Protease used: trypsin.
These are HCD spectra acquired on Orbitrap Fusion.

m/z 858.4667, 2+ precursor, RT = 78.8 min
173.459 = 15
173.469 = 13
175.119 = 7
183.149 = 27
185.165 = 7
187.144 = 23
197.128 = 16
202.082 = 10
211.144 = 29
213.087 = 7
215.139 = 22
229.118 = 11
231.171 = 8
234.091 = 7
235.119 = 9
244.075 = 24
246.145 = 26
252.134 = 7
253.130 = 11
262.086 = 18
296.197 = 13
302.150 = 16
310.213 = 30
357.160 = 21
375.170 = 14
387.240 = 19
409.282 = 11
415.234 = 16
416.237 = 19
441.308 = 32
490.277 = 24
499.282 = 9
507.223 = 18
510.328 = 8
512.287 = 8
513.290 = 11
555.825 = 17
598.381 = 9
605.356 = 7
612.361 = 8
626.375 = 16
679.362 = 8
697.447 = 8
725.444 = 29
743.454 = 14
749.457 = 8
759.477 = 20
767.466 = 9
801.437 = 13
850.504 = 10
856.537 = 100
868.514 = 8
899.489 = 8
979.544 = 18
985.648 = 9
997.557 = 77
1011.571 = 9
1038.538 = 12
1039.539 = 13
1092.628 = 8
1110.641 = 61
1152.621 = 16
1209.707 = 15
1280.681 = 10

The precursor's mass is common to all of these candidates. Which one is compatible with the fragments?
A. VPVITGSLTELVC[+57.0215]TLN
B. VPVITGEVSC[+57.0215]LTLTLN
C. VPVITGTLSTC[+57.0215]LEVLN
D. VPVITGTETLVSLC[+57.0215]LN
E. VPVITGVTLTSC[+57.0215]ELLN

Option A. Count of matched b and y ions: 11 for A, 5 for B, 6 for C, 7 for D and 6 for E.

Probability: 98%
Ions assigned: {"b2": 197.128, "y2-NH3": 229.118, "y2": 246.145, "b3": 296.197, "int(PVI)": 310.213, "int(C[+57.0215]TL-H2O)": 357.160, "int(C[+57.0215]TL)": 375.170, "b4": 409.282, "y4": 507.223, "b5": 510.328, "b8-H2O": 749.457, "b8": 767.466, "b9-H2O": 850.504, "b9": 868.514, "b10-H2O": 979.544, "b10": 997.557, "b11-H2O": 1092.628, "b11": 1110.641, "b12": 1209.707}